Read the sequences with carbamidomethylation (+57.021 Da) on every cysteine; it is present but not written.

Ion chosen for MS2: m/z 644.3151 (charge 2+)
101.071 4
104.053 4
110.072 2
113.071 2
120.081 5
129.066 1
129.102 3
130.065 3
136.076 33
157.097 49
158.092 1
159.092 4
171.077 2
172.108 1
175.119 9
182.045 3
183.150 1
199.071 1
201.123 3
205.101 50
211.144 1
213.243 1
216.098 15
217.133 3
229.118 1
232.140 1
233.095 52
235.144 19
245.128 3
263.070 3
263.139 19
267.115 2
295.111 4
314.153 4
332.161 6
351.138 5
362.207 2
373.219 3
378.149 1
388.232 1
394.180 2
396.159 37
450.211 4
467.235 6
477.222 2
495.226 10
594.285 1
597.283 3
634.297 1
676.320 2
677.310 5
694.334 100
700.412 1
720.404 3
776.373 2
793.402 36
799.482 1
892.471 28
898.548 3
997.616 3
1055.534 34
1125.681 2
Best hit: TMYVVPFSMGR
Reliability: 0.99
Molecular formula: C58H90N14O15S2 | Calculated mass: 1286.6152 Da | Precursor error: +0.4 ppm | Cleavages seen: 8 of 10 | Residues whose order the peaks leave open: T1-M2, S8-M9
Assigned peaks:
175.119  y(1)
232.140  y(2)
450.211  y(4)
597.283  y(5)
694.334  y(6)
793.402  y(7)
892.471  y(8)
1055.534  y(9)
233.095  b(2)
396.159  b(3)
495.226  b(4)
158.092  y(1)-NH3
676.320  y(6)-H2O
677.310  y(6)-NH3
776.373  y(7)-NH3
378.149  b(3)-H2O
477.222  b(4)-H2O
205.101  a(2)
467.235  a(4)
217.133  int PF-CO
235.144  int YV-CO
245.128  int PF
263.139  int YV
267.115  int MY-CO
295.111  int MY
314.153  int PFS-H2O
332.161  int PFS
362.207  int YVV
394.180  int MYV
104.053  imm(M)
120.081  imm(F)
136.076  imm(Y)

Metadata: Derived from Microbacterium sp. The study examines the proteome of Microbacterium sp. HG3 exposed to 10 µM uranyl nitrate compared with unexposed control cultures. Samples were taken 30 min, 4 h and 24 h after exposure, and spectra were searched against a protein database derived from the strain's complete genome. Sample conditions: strain: HG3. Protease: trypsin. Run on Q Exactive HF.